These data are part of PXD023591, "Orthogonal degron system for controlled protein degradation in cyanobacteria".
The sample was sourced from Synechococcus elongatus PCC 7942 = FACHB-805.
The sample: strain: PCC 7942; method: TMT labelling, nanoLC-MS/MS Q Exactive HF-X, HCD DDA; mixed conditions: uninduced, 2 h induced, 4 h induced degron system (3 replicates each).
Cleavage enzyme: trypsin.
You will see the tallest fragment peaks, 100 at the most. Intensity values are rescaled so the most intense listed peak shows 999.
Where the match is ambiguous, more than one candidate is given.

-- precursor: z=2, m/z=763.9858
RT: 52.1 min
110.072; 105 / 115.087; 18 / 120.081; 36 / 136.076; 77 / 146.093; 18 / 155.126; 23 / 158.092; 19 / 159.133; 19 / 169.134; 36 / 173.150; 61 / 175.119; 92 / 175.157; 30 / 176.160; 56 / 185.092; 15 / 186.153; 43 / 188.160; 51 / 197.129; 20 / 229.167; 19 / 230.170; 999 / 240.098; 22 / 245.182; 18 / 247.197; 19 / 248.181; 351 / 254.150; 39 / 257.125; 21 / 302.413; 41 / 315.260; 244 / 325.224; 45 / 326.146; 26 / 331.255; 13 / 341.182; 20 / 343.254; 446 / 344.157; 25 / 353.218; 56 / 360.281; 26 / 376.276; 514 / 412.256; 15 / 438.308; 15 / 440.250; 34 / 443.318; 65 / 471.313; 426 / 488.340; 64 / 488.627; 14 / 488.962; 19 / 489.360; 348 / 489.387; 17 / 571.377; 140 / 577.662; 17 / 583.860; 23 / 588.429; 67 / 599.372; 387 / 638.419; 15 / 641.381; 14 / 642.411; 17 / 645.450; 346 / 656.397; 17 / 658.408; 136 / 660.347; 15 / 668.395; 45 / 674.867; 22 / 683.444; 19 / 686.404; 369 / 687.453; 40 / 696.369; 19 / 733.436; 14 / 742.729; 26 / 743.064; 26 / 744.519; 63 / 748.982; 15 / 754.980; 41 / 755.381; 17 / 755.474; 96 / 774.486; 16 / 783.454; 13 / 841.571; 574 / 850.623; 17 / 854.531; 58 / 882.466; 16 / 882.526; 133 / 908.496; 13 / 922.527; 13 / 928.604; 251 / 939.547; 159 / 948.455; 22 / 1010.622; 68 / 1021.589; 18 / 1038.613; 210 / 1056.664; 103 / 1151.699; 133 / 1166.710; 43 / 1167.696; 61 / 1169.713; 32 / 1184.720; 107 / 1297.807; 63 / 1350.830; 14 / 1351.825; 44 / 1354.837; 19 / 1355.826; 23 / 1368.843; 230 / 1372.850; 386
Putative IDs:
1. [TMT6plex]-LQQSPVGVIK[TMT6plex] (near certain)
Mods: a TMT 6/10/11-plex tag on the N-terminus and a TMT 6/10/11-plex tag on K10
Elemental formula: C64[13C]8H125N15[15N]2O18
Monoisotopic mass: 1525.9598 Da
Error: -1.8 ppm
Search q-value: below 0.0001
Assignments:
169.134  PV-CO internal
185.092  SP internal
197.129  PV internal
230.170  tag ion
254.150  PVG internal
257.125  QQ internal
315.260  a1
326.146  QQS-H2O internal
341.182  SPVG internal
343.254  b1
344.157  QQS internal
353.218  PVGV internal
376.276  y1
443.318  a2
471.313  b2
489.360  y2
571.377  a3
583.860  y9-H2O 2+
588.429  y3
599.372  b3
645.450  y4
658.408  a4
668.395  b4-H2O
686.404  b4
744.519  y5
754.980  p-H2O 2+
755.474  p-NH3 2+
783.454  b5
841.571  y6
854.531  a6
882.526  b6
922.527  b7-NH3
928.604  y7
939.547  b7
1010.622  a8
1021.589  b8-NH3
1038.613  b8
1056.664  y8
1151.699  b9
1166.710  y9-H2O
1167.696  y9-NH3
1184.720  y9